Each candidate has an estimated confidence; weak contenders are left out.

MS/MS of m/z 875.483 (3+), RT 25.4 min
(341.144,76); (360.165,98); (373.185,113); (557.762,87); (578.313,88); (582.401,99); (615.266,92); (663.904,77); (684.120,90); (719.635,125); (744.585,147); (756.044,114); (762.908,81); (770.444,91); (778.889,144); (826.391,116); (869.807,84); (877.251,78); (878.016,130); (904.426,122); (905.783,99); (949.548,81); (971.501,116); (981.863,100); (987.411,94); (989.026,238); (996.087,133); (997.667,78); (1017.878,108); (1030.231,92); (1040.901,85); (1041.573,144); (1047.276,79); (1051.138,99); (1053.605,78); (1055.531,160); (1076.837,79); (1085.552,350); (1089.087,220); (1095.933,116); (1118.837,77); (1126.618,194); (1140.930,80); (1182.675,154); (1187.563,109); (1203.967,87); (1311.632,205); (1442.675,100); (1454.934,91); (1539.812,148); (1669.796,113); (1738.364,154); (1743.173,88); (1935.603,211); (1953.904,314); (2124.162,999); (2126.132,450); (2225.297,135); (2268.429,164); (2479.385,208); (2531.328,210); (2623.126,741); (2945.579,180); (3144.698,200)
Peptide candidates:
1. MQLKPMEINPEMLNKVLAKLGVAG - fairly high
PTMs: none; Calculated monoisotopic mass: 2623.4264 Da; Share of listed intensity explained: 26%; Bond coverage: 7 of 23; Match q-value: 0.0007; Protein's organism: Mus musculus; Order not shown by the fragments: M1-L3, P5-I8, P10-E11, L13-N14, K15-G24
Fragment annotation: 341.144 is internal NPE; 373.185 is b3; 770.444 is y15^2; 826.391 is b14-H2O^2; 869.807 is p-NH3^3; 971.501 is b8; 1085.552 is b9; 1126.618 is y21^2; 1311.632 is b11; 1442.675 is b12; 1669.796 is b14; 2124.162 is y20

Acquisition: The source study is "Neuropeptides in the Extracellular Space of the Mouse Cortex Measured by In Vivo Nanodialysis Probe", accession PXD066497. The specimen is from Mus musculus. Neuropeptides in the extracellular space of mouse primary somatosensory cortex were sampled in vivo with a membrane-free silicon nanodialysis probe and analysed by LC-MS (DDA-PASEF discovery, PRM-PASEF targeted). Somatosensory cortex tissue extracts were analysed by DDA to build a spectral library and to compare peptides with local mRNA expression. Undigested sample; no protease applied. Acquisition was done on timsTOF Pro.